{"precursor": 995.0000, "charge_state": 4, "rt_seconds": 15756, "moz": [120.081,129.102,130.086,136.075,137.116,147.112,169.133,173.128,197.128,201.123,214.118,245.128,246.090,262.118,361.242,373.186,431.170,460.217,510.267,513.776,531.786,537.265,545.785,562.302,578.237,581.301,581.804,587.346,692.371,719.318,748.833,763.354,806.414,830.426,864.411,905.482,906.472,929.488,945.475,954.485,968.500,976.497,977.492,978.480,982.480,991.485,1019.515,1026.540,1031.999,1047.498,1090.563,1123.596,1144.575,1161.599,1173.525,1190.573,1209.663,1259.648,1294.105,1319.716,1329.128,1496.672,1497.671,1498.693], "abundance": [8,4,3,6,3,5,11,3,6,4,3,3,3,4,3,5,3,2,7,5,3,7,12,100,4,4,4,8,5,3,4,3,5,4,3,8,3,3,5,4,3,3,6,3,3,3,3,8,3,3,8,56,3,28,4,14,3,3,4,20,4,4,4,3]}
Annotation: y1 147.112; y3 361.242; y7 830.426; y8 929.488; y9 1026.540; y9(2+) 513.776; y10 1123.596; y10(2+) 562.302; y12 1319.716; b7 692.371; b8 806.414; b9 905.482; b10 1019.515; b10(2+) 510.267; b11 1090.563; b11(2+) 545.785; b12 1161.599; b12(2+) 581.301; b25(2+) 1329.128; y1-H2O 129.102; y1-NH3 130.086; b11-NH3(2+) 537.265; b12-NH3 1144.575; b20-NH3(2+) 1031.999; internal PV-CO 169.133; internal TV-CO 173.128; internal PV 197.128; internal TV 201.123; internal NV 214.118; internal PF 245.128; internal NM 246.090; internal FN 262.118; internal PFQ 373.186; internal NMNA 431.170; internal PFQS 460.217; internal PFQSMQ 719.318; immonium F 120.081; b12(2+) iso1 581.804
Peptide call: PLHSSGINVNAAPFQSMQTVFNMNAPVPPVNEPETLK picked at isotope +1
Probability correct: 0.85
Modified residues: none | Calculated monoisotopic mass: 3974.9659 Da | Backbone bonds with an ion: 13 of 36 | Source protein: Caprin-1 (CAPRIN1, Q14444) | Position in protein: 500-536 | Order not shown by the fragments: P1-I7, P13-A25, P26-V27, N31-E34, T35-L36

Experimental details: The sample was prepared from Homo sapiens. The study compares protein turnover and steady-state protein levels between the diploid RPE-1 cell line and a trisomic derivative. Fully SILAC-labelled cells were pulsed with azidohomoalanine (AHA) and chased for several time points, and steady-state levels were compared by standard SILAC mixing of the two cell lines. Sample conditions: material: cells. The proteins had been digested by trypsin. Fragmented by HCD.